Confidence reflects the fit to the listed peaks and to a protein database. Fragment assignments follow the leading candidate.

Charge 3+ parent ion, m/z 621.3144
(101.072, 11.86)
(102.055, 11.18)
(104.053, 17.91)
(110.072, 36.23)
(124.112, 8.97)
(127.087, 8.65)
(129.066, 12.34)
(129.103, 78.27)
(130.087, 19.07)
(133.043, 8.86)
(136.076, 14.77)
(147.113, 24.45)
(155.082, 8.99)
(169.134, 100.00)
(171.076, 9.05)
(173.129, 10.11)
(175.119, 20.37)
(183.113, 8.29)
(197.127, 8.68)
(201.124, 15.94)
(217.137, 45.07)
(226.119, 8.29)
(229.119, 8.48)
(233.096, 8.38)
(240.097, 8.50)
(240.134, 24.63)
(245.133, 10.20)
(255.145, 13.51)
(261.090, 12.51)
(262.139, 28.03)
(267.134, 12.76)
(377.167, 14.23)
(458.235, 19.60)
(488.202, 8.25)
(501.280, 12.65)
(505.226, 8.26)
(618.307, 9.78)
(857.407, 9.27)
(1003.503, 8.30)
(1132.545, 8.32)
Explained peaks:
147.113,y1
262.139,y2
377.167,y3
505.226,y4
618.307,y5
1003.503,y8
1132.545,y9
245.133,b2
129.103,y1-H2O
130.087,y1-NH3
488.202,y4-NH3
857.407,y7-H2O
217.137,a2
101.072,imm(Q)
102.055,imm(E)
104.053,imm(M)
Call: LMEVEKEKQELQDDK
Estimated probability: 99%
Alternative assignments: none found
Modified residues: none; Formula: C78H132N20O30S; Calculated monoisotopic mass: 1860.9139 Da; Precursor mass error: +4.0 ppm; Protein match: Nucleoprotein TPR (TPR, P12270); Species: Homo sapiens; Neutral mass: 1860.921 Da; Order not fixed by the main ion series: L1-M2, E3-K6, K8-E10

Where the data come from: Sampled organism(s): Homo sapiens. Proteolysis was carried out with trypsin. Peptide fragmentation: HCD.